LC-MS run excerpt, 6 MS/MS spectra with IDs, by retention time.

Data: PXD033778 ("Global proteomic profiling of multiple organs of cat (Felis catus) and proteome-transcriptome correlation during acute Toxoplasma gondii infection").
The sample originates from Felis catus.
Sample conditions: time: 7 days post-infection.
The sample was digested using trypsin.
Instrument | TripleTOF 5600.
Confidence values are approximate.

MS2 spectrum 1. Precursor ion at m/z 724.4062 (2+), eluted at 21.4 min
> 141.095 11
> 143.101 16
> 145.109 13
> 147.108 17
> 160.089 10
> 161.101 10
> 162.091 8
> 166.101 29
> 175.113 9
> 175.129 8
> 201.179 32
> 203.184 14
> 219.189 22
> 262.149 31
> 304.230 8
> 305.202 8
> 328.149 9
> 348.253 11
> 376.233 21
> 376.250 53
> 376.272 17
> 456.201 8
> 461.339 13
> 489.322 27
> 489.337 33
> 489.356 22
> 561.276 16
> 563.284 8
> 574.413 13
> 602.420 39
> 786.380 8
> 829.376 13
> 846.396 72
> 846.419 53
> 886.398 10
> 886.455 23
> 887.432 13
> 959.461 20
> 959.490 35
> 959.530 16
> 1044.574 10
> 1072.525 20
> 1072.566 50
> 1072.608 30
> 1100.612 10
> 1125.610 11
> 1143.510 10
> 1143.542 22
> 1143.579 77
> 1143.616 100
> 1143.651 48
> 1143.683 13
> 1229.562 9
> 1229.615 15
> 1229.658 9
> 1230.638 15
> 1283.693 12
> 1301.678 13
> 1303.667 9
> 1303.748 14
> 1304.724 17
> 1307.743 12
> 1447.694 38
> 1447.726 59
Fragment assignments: y2 +SR at 262.149 | y7 at 846.396 | y8 +L at 959.490 | y9 +L at 1072.566 | b1 +[iTRAQ8plex]-A at 376.250 | b2 +L at 489.337 | b3 +L at 602.420 | y7-NH3 at 829.376 | a1 at 348.253 | a2 at 461.339 | a3 at 574.413 | int(PTE) at 328.149
Call: [iTRAQ8plex]-ALLPTEQESR
How sure: 0.90
Modified residues: an iTRAQ 8-plex tag on the N-terminus | Error: -0.5 ppm

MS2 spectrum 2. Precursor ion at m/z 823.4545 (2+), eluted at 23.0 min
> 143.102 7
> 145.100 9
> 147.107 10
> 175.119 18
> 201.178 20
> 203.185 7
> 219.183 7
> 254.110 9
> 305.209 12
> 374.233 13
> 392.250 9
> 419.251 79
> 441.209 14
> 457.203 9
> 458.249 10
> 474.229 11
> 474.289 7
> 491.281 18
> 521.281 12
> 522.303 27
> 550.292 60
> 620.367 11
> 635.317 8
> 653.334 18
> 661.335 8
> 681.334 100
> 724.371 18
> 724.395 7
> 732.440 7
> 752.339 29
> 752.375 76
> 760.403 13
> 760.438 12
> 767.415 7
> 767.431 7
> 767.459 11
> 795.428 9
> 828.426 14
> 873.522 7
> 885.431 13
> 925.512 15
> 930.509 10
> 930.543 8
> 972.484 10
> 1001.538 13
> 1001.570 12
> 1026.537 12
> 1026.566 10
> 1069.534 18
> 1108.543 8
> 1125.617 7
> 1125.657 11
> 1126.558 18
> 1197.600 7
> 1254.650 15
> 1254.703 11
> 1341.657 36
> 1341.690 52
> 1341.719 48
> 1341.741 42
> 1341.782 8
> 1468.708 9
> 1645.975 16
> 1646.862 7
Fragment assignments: y1 +R at 175.119 | y7 at 767.431 | y9 +AS at 925.512 | y10 +T at 1026.566 | y11 +V at 1125.617 | y12 +E at 1254.650 | b1 +[iTRAQ8plex]-S at 392.250 | b2 +E at 521.281 | b3 +V at 620.367 | y4-NH3 at 441.209
Call: [iTRAQ8plex]-SEVTASPLVGPER
How sure: 0.90
Modified residues: an iTRAQ 8-plex tag on the N-terminus | Error: -2.7 ppm

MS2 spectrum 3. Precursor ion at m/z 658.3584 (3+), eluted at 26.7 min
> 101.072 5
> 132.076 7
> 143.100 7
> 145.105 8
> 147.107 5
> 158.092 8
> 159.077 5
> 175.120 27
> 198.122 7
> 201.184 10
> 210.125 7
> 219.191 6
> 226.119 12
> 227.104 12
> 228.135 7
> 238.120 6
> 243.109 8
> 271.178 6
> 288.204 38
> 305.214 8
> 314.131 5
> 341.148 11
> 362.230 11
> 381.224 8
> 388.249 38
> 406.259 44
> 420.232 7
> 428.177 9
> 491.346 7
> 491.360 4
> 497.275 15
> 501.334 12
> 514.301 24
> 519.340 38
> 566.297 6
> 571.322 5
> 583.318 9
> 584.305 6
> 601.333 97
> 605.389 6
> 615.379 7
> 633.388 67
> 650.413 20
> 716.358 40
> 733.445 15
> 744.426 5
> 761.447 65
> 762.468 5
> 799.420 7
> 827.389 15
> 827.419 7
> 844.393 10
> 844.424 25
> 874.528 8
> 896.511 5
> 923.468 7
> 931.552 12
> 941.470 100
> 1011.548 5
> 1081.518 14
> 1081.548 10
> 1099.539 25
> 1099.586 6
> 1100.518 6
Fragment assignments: y1 +R at 175.120 | y2 +L at 288.204 | y4 +PE at 514.301 | y5 +S at 601.333 | y6 +D at 716.358 | y7 +Q at 844.424 | y8 +P at 941.470 | y10 +GT at 1099.539 | b1 +[iTRAQ8plex]-T at 406.259 | b2 +L at 519.340 | b3 +N at 633.388 | b4 +Q at 761.447 | b5 +L at 874.528 | b6 +G at 931.552 | y1-NH3 at 158.092 | y2-NH3 at 271.178 | y4-NH3 at 497.275 | y5-H2O at 583.318 | y5-NH3 at 584.305 | y7-NH3 at 827.389 | y8-H2O at 923.468 | y10-H2O at 1081.518 | b2-H2O at 501.334 | b3-H2O at 615.379 | b4-NH3 at 744.426 | a2 at 491.346 | a3 at 605.389 | int(GT) at 159.077 | int(PQ) at 226.119 | int(PE) at 227.104 | int(LN) at 228.135 | int(NQ) at 243.109 | int(PQD) at 341.148 | int(PQDS) at 428.177 | Q immonium at 101.072 | intact tag at 305.214
Call: [iTRAQ8plex]-TLNQLGTPQDSPELR
How sure: 0.99
Modified residues: an iTRAQ 8-plex tag on the N-terminus | Error: +0.1 ppm

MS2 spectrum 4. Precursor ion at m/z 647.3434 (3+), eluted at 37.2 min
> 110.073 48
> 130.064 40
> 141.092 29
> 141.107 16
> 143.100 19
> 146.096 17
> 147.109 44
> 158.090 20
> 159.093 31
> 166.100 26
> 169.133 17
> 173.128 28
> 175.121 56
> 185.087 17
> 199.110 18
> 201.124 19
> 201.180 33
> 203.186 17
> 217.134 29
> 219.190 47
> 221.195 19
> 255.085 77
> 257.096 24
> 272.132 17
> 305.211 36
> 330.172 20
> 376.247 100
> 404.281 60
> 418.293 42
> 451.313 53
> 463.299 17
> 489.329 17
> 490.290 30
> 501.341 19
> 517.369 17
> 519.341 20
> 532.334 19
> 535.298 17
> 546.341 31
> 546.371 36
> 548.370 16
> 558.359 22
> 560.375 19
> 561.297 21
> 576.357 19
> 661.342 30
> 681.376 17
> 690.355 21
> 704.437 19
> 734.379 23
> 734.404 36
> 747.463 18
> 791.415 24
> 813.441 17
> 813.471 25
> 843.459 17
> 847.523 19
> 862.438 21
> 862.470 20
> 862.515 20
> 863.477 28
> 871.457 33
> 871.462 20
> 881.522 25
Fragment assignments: y1 +R at 175.121 | y6 at 690.355 | y8 +AT at 862.438 | b1 +[iTRAQ8plex]-A at 376.247 | b2 +L at 489.329 | y1-NH3 at 158.090 | W immonium at 159.093 | intact tag at 305.211
Call: [iTRAQ8plex]-ALGWTGSTATEAALMR
How sure: 0.90
Modified residues: an iTRAQ 8-plex tag on the N-terminus | Error: -2.9 ppm

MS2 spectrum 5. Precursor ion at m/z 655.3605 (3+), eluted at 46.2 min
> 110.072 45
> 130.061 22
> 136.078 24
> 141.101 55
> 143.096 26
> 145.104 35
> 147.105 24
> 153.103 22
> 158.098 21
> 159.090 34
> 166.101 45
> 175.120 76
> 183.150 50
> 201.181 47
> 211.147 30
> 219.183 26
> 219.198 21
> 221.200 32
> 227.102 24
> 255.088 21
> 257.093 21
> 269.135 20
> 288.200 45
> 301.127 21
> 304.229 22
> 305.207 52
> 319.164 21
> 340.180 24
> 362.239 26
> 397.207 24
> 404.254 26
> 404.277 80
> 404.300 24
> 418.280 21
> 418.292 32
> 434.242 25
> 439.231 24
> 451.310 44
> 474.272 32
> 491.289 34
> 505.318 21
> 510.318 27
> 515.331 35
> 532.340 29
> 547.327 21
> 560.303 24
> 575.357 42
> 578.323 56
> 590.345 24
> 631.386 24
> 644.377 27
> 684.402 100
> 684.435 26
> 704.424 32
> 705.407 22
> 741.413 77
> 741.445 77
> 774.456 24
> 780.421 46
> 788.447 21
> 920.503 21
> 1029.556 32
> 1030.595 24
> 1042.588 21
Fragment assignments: y1 +R at 175.120 | y2 +I at 288.200 | y4 +GE at 474.272 | y6 +PI at 684.402 | b1 +[iTRAQ8plex]-V at 404.277 | y9-NH3 at 1029.556 | W immonium at 159.090
Call: [iTRAQ8plex]-VWNVDNFTPIGEIR
How sure: 0.90
Modified residues: an iTRAQ 8-plex tag on the N-terminus | Error: +6.4 ppm

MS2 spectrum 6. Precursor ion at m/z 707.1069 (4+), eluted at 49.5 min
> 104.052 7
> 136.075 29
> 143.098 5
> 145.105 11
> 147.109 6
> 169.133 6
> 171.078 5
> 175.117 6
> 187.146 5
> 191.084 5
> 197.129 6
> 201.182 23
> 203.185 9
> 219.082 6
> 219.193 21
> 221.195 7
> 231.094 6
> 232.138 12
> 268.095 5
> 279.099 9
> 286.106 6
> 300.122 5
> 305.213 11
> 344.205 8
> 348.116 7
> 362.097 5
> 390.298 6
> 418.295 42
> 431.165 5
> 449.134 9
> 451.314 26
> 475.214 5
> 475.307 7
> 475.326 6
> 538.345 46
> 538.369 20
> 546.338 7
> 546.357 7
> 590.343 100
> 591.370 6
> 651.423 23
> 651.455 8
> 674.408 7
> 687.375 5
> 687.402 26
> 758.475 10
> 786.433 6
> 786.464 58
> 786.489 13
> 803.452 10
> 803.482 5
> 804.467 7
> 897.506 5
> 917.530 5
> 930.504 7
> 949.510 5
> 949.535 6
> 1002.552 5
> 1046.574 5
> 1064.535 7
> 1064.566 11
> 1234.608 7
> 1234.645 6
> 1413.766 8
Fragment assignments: y1 +K[iTRAQ8plex] at 451.314 | y2 +S at 538.345 | y3 +L at 651.423 | y5 +DM at 897.506 | b1 +[iTRAQ8plex]-L at 418.295 | b2 +G at 475.326 | b3 +D at 590.343 | b4 +P at 687.402 | b5 +V at 786.464 | b6 +Y at 949.535 | b7 +D at 1064.566 | b9-H2O at 1234.608 | a1 at 390.298 | int(PV-CO) at 169.133 | int(PV) at 197.129 | int(YD) at 279.099 | int(SMDD) at 449.134 | int(DPVY) at 475.214 | M immonium at 104.052 | Y immonium at 136.075 | intact tag at 305.213
Call: [iTRAQ8plex]-LGDPVYDSTITESMDDMLSK[iTRAQ8plex]
How sure: 0.99
Modified residues: an iTRAQ 8-plex tag on the N-terminus and an iTRAQ 8-plex tag on K20 | Error: +0.5 ppm